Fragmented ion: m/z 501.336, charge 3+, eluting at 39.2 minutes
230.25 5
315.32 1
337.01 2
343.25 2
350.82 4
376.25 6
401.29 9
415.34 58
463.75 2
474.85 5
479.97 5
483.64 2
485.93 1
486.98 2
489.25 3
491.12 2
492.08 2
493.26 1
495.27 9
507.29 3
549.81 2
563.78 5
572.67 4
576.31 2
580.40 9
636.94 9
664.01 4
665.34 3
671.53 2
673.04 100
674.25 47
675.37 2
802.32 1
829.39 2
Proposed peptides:
1. (tmt)-LK(tmt)EPSIK(tmt) (low)
2. (tmt)-LK(tmt)EPSLK(tmt) (low)
Mass alone cannot separate the I and L versions.
Neutral mass: 1500.986 Da
Annotation under the best match: 337.01 is y4++, 350.82 is b2++, 376.25 is y1+, 401.29 is y5++, 415.34 is b3++, 489.25 is y2+, 495.27 is p-H2O+++, 507.29 is b5++, 563.78 is b6++, 580.40 is y6++, 673.04 is y4+

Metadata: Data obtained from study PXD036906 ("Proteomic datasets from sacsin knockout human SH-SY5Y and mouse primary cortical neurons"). Source organism: Mus musculus. Proteins were proteolysed with trypsin. Precursor fragmentation: CID. Fragment tolerance: 0.5 m/z.